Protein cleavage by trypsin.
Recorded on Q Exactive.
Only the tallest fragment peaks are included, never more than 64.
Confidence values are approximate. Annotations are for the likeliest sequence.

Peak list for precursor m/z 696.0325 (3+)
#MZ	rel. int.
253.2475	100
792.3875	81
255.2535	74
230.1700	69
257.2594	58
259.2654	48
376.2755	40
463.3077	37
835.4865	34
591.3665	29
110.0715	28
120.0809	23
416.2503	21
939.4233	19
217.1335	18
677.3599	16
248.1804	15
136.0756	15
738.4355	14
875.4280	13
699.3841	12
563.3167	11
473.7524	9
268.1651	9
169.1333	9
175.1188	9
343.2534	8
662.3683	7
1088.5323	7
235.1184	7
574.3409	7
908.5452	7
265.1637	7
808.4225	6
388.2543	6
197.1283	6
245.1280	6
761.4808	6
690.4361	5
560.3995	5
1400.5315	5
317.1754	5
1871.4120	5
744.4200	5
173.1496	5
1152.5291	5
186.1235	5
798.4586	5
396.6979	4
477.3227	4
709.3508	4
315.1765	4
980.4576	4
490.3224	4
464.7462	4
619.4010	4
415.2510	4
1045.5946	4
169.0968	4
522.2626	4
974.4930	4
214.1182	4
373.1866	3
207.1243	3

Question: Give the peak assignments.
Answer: imm F = 120.0809, tag ion = 230.1700, int. PFQ = 373.1866, y1 = 376.2755, a1 = 388.2543, b1 = 416.2503, y2 = 463.3077, b2 = 563.3167, y8(2+) = 574.3409, y3 = 591.3665, b3 = 677.3599, y4 = 738.4355, b4 = 792.3875, y5 = 835.4865, b5-64 = 875.4280, b5 = 939.4233, b6-64 = 974.4930, b7-64 = 1088.5323, b7 = 1152.5291

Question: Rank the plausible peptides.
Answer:
1. (tmt)-WFNDM(ox)VNVPFQSK(tmt) | firm

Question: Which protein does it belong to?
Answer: Nucleobase-ascorbate transporter 6 (KIW84_041799, A0A9D4X9K3, Pisum sativum), residues 464 to 476.